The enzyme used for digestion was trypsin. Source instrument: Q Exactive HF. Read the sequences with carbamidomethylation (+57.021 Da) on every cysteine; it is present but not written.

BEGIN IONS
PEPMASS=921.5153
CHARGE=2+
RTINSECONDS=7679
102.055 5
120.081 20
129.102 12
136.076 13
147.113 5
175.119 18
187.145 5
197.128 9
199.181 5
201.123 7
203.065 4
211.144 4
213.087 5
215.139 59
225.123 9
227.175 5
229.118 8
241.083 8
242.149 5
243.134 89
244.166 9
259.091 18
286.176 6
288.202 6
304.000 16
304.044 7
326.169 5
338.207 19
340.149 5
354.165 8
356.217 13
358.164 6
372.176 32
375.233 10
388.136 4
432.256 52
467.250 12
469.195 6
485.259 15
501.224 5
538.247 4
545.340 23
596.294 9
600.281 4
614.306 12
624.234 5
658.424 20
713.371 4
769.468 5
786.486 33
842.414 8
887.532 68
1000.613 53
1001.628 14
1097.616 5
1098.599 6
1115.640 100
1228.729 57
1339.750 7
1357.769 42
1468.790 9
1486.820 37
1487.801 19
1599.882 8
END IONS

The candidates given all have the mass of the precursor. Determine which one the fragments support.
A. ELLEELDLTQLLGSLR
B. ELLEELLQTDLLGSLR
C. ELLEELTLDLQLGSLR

Answer: A

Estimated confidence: 0.99
Peak annotations:
102.055: a1+
175.119: y1+
199.181: internal-LL-CO
201.123: internal-SL
215.139: a2+
225.123: b2-H2O+
227.175: internal-LL
229.118: internal-LD
241.083: internal-EE-H2O
242.149: internal-QL
243.134: b2+
259.091: internal-EE
288.202: y2+
338.207: b3-H2O+
340.149: internal-ELD-H2O
354.165: internal-LEE-H2O
356.217: b3+
358.164: internal-ELD
372.176: internal-LEE
375.233: y3+
432.256: y4+
467.250: b4-H2O+
485.259: b4+
545.340: y5+
596.294: b5-H2O+
614.306: b5+
658.424: y6+
786.486: y7+
842.414: b7+
887.532: y8+
1000.613: y9+
1115.640: y10+
1228.729: y11+
1339.750: y12-H2O+
1357.769: y12+
1468.790: y13-H2O+
1486.820: y13+
1599.882: y14+